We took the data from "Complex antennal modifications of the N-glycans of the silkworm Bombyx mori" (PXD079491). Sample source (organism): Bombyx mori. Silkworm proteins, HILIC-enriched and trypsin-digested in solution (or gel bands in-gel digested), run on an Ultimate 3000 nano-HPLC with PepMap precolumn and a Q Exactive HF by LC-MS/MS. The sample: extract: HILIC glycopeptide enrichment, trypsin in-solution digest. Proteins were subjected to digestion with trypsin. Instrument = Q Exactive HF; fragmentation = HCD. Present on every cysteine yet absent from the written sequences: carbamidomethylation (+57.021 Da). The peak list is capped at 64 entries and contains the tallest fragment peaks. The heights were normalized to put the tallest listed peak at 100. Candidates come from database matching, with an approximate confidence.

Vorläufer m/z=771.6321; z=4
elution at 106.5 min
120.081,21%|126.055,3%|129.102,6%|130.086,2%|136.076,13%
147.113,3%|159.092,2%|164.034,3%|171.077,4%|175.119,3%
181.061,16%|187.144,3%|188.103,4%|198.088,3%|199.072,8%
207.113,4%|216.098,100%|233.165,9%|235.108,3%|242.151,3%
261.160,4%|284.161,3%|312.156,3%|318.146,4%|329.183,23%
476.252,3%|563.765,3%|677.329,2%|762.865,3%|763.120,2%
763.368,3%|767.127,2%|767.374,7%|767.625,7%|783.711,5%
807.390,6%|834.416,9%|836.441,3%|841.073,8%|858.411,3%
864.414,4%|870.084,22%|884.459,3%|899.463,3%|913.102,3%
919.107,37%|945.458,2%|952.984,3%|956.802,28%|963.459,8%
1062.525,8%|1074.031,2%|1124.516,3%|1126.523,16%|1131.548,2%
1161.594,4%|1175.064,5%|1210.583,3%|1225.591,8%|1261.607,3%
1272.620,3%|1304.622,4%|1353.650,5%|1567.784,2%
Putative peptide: SQIFSTASDNQHTVTIQVYEGERPM[Oxidation]TK
Estimated confidence: 0.99
Other possibilities: none
Modifications: oxidation on M25; Chemical formula: C131H207N37O47S; Precursor mass error: +10.6 ppm; Explained intensity: 86%
Annotation: 120.081: immonium F, 129.102: y(1)-H2O, 130.086: y(1)-NH3, 136.076: immonium Y, 147.113: y(1), 188.103: a(2), 198.088: b(2)-H2O, 199.072: b(2)-NH3, 207.113: int. FS-CO, 216.098: b(2), 233.165: int. IF-CO, 235.108: int. FS, 242.151: int. QI, 261.160: int. IF, 312.156: b(3)-NH3, 329.183: b(3), 476.252: b(4), 563.765: y(9)^2+, 677.329: y(11)^2+, 767.127: p-H2O^4+, 767.374: p-NH3^4+, 767.625: p-NH3^4+ 13C, 783.711: y(20)^3+, 807.390: y(21)^3+, 834.416: y(7), 841.073: y(22)^3+, 870.084: y(23)^3+, 884.459: y(15)^2+, 899.463: y(8)-CH4SO, 919.107: y(24)^3+, 952.984: y(16)^2+, 956.802: y(25)^3+, 963.459: y(8), 1062.525: y(9)-CH4SO, 1074.031: y(18)^2+, 1126.523: y(9), 1131.548: y(19)^2+, 1161.594: y(10)-CH4SO, 1175.064: y(20)^2+, 1210.583: y(21)^2+, 1225.591: y(10), 1272.620: y(23)-CH4SO^2+, 1304.622: y(23)^2+, 1353.650: y(11), 1567.784: y(13)